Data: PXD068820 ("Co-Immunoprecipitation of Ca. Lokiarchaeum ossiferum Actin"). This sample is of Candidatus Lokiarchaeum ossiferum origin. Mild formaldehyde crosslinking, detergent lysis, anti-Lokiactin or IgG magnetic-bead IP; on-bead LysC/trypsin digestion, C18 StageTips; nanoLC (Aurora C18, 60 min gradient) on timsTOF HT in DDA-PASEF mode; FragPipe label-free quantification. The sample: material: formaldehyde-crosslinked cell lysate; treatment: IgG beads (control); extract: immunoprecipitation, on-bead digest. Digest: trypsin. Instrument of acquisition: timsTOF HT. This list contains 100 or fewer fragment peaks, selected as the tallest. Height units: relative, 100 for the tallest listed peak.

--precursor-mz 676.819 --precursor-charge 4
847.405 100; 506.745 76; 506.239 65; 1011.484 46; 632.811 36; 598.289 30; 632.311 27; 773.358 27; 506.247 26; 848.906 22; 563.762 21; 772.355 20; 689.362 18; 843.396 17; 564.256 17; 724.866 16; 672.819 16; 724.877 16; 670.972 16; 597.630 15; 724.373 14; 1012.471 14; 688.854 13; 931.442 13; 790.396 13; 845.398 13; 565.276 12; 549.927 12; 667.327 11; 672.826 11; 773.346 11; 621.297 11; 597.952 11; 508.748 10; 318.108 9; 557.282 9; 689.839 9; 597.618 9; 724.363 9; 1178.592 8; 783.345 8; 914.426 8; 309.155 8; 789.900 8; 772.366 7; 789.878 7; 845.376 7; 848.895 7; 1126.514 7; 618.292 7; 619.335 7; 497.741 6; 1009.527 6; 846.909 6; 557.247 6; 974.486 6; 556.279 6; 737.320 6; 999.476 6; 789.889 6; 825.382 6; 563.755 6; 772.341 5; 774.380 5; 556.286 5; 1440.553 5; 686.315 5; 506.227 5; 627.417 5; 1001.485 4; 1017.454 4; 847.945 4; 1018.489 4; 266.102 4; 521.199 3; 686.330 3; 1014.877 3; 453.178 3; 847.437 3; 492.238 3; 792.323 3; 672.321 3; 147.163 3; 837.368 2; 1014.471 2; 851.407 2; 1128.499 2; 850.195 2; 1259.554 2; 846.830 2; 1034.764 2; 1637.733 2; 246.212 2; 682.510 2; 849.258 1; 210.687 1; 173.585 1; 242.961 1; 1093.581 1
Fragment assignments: y4 at 556.279, y6 +SE at 772.355, y7 +A at 843.396, y8 +A at 914.426, y9 +P at 1011.484, y9(2+) at 506.239, y10 +D at 1126.514, y10(2+) at 563.755, b5 at 619.335, b11(2+) at 632.311, b12(2+) +L at 688.854, b13(2+) +A at 724.373, b14(2+) +M at 789.889, b15(2+) +D at 847.405, b15(3+) at 565.276, b16(3+) +P at 597.618, b17(2+) +A at 931.442, b17(3+) at 621.297, y7-H2O at 825.382, b9-H2O at 999.476, b19-H2O(2+) at 1001.485, p-H2O(4+) at 672.321, y9(2+) isotope at 506.745, b16(3+) isotope at 597.952, b11(2+) isotope at 632.811, b13(2+) isotope at 724.877
Top hit: NRGYKPGEDFVLAMDPAASEFFDK
How sure: fairly high
Runners-up: -
Molecular formula: C122H178N30O38S; Organism: Candidatus Lokiarchaeum; Residues whose order the peaks leave open: N1-K5, P6-V11, S19-E20, F21-K24